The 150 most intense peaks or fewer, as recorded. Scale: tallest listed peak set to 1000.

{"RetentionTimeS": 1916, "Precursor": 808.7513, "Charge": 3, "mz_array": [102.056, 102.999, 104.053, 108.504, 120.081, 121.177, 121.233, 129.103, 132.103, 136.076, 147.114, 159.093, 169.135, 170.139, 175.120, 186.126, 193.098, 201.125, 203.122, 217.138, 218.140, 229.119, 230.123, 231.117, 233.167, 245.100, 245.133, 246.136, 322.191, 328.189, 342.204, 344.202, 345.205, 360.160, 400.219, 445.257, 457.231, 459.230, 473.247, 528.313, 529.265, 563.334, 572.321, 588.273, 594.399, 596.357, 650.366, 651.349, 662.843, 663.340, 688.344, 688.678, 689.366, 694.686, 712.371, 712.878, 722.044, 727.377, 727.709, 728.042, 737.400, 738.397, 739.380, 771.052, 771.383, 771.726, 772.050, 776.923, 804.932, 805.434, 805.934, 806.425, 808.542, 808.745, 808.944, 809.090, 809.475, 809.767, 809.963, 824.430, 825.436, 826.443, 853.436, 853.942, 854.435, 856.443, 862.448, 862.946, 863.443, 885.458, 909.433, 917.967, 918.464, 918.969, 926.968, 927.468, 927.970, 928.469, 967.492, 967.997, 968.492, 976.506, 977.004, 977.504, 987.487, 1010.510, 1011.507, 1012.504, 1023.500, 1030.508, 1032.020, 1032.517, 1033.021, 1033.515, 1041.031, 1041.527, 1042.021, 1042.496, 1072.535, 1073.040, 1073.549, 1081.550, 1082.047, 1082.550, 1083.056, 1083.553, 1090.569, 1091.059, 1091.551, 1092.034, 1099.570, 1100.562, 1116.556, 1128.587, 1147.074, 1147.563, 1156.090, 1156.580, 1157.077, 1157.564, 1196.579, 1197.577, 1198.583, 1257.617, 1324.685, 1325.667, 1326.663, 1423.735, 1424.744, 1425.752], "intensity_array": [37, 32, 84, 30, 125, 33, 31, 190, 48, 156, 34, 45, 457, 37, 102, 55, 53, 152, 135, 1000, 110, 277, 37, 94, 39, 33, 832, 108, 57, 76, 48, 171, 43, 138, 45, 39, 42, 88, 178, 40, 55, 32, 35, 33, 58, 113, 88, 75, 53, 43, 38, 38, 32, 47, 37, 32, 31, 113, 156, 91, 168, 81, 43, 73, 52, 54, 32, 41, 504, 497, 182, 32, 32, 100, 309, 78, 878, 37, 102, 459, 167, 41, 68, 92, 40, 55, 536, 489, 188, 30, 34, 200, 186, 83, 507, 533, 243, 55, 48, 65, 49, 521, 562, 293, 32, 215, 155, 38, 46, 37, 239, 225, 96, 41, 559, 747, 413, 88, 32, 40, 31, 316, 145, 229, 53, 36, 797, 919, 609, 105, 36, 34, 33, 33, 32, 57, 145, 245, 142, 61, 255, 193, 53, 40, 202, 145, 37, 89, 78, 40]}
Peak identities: a_2 (217.138) | b_2 (245.133) | y_19²⁺ (1090.569) | y_18²⁺ isotope (1041.527) | y_17²⁺ isotope (977.004) | y_18²⁺ (1041.031) | y_15²⁺ (862.448) | y_16²⁺ isotope (927.468) | y_17²⁺ (976.506) | y_16²⁺ (926.968) | y_14²⁺ (804.932) | y_14²⁺ isotope (805.434) | y_15²⁺ isotope (862.946) | y_7 (824.430) | y_18²⁺ 2nd isotope (1042.021) | y_9 (1081.550) | y_17²⁺ 2nd isotope (977.504) | internal VE (229.119) | y_10 (1196.579) | y_16²⁺ 2nd isotope (927.970) | y_18-H2O²⁺ (1032.020) | y_9 isotope (1082.550) | y_18-H2O²⁺ isotope (1032.517) | y_8 (1010.510) | y_11 (1324.685) | y_16-H2O²⁺ (917.967) | y_10 isotope (1197.577) | y_15²⁺ 2nd isotope (863.443) | y_16-H2O²⁺ isotope (918.464) | y_14²⁺ 2nd isotope (805.934) | b_4 (473.247) | b_3 (344.202) | y_6 (737.400) | y_7 isotope (825.436) | y_19³⁺ isotope (727.709) | y_8 isotope (1011.507) | internal VE-CO (201.125) | b_12-H2O (1325.667) | y_20²⁺ (1156.090) | internal MVE (360.160) | internal MV-CO (203.122) | immonium F (120.081) | y_19³⁺ (727.377) | a_2 isotope (218.140) | b_2 isotope (246.136) | y_1 (175.120) | precursor³⁺ (808.745) | y_18-H2O²⁺ 2nd isotope (1033.021) | internal MV (231.117) | y_15-NH3²⁺ (853.942) | y_19³⁺ 2nd isotope (728.042) | y_12 (1423.735) | y_5 (650.366) | internal MVEV (459.230) | immonium M (104.053) | y_16-H2O²⁺ 2nd isotope (918.969) | y_6 isotope (738.397) | y_12 isotope (1424.744) | internal VEV (328.189) | y_20³⁺ (771.052) | y_15-H2O²⁺ (853.436) | y_17-NH3²⁺ (967.997) | y_2 (322.191) | y_20-NH3²⁺ (1147.563) | internal GK (186.126) | y_16²⁺ 3rd isotope (928.469) | y_11²⁺ (662.843) | y_10 2nd isotope (1198.583) | y_20³⁺ isotope (771.383) | y_17-NH3²⁺ isotope (968.492) | y_17-H2O²⁺ (967.492) | internal N(deam)GKV (400.219) | immonium W (159.093) | y_11²⁺ isotope (663.340) | b_3 isotope (345.205) | internal VEVE (457.231) | y_7 2nd isotope (826.443) | y_18-H2O²⁺ 3rd isotope (1033.515) | y_12 2nd isotope (1425.752) | y_8 2nd isotope (1012.504) | immonium E (102.056) | internal VE isotope (230.123) | b_12-H2O isotope (1326.663) | y_12²⁺ (712.371) | y_9 2nd isotope (1083.553) | b_5 (572.321) | b_20-H2O²⁺ (1116.556) | y_7-H2O (806.425) | y_12²⁺ isotope (712.878) | y_20-H2O²⁺ (1147.074) | y_4 (563.334)
Sequences that fit:
1. IMVEVEN(deam)GKVKDAWSSSQLFR, 99%
Mods: deamidation on N7; Error: +6.8 ppm; Residues the ladder does not order: G8-K9, Q18-L19

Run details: Sample details: material: cells; genotype: wild type; treatment: electron donor: methanol; dose: 20 mM; medium: sulfate basal medium with cobalt and vitamin B12; time: mid-exponential phase. The proteins underwent trypsin digestion. Run on Orbitrap Exploris 480, fragmented with HCD.